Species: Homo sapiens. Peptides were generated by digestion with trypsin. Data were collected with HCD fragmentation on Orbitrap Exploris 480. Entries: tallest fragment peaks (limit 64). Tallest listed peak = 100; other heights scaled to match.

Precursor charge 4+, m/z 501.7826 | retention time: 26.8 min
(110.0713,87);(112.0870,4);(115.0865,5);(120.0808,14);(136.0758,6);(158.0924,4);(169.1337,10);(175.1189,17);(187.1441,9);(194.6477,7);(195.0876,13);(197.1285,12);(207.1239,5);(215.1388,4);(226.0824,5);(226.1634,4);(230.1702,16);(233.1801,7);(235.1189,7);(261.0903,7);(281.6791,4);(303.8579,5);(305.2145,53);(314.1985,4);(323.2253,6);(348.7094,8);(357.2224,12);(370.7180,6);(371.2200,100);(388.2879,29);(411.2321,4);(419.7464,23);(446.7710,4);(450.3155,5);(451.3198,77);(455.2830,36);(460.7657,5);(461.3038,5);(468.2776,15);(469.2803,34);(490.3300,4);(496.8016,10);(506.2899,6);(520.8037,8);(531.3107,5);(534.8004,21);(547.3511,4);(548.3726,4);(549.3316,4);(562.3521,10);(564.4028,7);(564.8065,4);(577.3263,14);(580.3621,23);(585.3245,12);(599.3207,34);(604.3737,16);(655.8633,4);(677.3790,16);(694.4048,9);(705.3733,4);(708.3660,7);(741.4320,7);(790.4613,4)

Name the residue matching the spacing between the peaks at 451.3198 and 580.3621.
A difference of 129.0423 is observed; it matches glutamate (E), residue mass 129.0426.

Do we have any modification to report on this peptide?
Yes, the following: a TMTpro tag on K3 and a TMTpro tag on K12.

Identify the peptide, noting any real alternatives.
HGK[TMTpro]NPVMELNEK[TMTpro] 0.99

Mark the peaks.
H immonium = 110.0713 | int PV-CO = 169.1337 | b2+ = 195.0876 | int PV = 197.1285 | y1++ = 226.1634 | int ME = 261.0903 | y2-H2O++ = 281.6791 | tag ion = 305.2145 | b3++ = 314.1985 | b4++ = 371.2200 | b5-NH3++ = 411.2321 | b5++ = 419.7464 | y1+ = 451.3198 | b6-NH3++ = 460.7657 | b6++ = 469.2803 | int GK[TMTpro] = 490.3300 | b7++ = 534.8004 | int K[TMTpro]N = 547.3511 | y2-H2O+ = 562.3521 | y2+ = 580.3621 | b8++ = 599.3207 | int GK[TMTpro]N = 604.3737 | b9++ = 655.8633 | y3-NH3+ = 677.3790 | y3+ = 694.4048 | b4+ = 741.4320 | y4-NH3+ = 790.4613